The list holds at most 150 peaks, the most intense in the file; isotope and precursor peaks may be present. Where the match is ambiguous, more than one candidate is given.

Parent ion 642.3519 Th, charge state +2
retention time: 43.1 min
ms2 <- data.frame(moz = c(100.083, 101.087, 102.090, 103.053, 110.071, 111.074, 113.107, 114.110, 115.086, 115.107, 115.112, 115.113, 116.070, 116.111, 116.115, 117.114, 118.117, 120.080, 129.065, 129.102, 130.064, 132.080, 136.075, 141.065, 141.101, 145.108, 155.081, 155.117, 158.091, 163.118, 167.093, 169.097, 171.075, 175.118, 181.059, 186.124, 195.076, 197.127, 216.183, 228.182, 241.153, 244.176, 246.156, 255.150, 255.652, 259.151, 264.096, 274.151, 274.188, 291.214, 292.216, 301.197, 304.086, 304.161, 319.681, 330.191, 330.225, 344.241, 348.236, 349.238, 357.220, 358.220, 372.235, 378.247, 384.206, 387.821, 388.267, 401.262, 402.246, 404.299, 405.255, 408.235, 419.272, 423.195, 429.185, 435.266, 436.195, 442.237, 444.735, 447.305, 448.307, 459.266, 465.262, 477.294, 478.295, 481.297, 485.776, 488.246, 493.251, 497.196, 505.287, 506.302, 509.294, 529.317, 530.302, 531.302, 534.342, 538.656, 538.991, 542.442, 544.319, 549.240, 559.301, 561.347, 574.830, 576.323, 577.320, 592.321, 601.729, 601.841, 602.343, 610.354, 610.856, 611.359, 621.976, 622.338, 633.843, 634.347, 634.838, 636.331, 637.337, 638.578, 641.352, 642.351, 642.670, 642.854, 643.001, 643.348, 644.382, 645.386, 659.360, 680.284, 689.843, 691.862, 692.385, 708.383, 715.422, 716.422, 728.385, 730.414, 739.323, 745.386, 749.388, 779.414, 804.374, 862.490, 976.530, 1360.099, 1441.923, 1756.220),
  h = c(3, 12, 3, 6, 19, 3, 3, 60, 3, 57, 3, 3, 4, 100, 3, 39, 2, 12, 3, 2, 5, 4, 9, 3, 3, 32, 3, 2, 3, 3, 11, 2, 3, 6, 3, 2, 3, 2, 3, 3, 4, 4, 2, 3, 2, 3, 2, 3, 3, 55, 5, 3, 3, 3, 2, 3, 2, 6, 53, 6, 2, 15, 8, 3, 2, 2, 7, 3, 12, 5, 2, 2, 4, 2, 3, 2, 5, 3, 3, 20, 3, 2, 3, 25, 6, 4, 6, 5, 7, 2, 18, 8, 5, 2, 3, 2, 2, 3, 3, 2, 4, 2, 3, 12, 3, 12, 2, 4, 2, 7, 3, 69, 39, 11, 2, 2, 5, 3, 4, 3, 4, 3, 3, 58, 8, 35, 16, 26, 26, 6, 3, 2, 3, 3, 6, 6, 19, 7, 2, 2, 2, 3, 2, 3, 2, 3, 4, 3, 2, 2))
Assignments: {"291.214": "y1 +K(+144.10)", "348.236": "y2 +G", "447.305": "y3 +V", "561.347": "y4 +N", "708.383": "y5 +M(+15.99)", "779.414": "y6 +A", "244.176": "b1 +(+144.10)-V", "358.220": "b2 +N", "505.287": "b3 +F", "576.323": "b4 +A", "274.188": "y1-NH3", "544.319": "y4-NH3", "644.382": "y5-CH4SO", "715.422": "y6-CH4SO", "862.490": "y7-CH4SO", "976.530": "y8-CH4SO", "559.301": "b4-NH3", "659.360": "b5-CH4SO", "216.183": "a1", "330.225": "a2", "477.294": "a3", "610.354": "parent-CH4SO^2", "633.843": "parent-NH3^2", "642.351": "parent^2", "120.080": "imm. F", "145.108": "intact tag", "114.110": "reporter ion", "115.107": "reporter ion", "115.112": "reporter ion", "115.113": "reporter ion", "116.111": "reporter ion", "116.115": "reporter ion", "117.114": "reporter ion", "118.117": "reporter ion iso1", "292.216": "y1 iso1", "349.238": "y2 iso1", "448.307": "y3 iso1", "478.295": "a3 iso1", "610.856": "parent-CH4SO^2 iso1", "611.359": "parent-CH4SO^2 iso2", "634.347": "parent-NH3^2 iso1", "642.854": "parent^2 iso1", "645.386": "y5-CH4SO iso1", "716.422": "y6-CH4SO iso1"}
Assignment: (+144.10)-VNFAM(+15.99)NVGK(+144.10) [high]
Mods: an iTRAQ 4-plex tag on the N-terminus, oxidation on M5 and an iTRAQ 4-plex tag on K9 | Chemical formula: C51[13C]6H94N14[15N]2O15S | Calculated monoisotopic mass: 1282.6947 Da | Mass error: -4.3 ppm | Explained intensity: 66% | Cleavages seen: 8 of 8 | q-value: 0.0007 | From protein: Pyruvate kinase PKM (PKM, P14618) | Protein positions: 490-498 | Organism: Homo sapiens

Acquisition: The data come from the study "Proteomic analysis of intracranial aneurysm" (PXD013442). The sample analysed here came from Homo sapiens. Sample details: material: brain vessel tissue; groups in itraq mix: control and three intracranial aneurysm subgroups (pooled). Enzymatic digestion was performed using trypsin. Instrument: LTQ Orbitrap (fragmentation by HCD).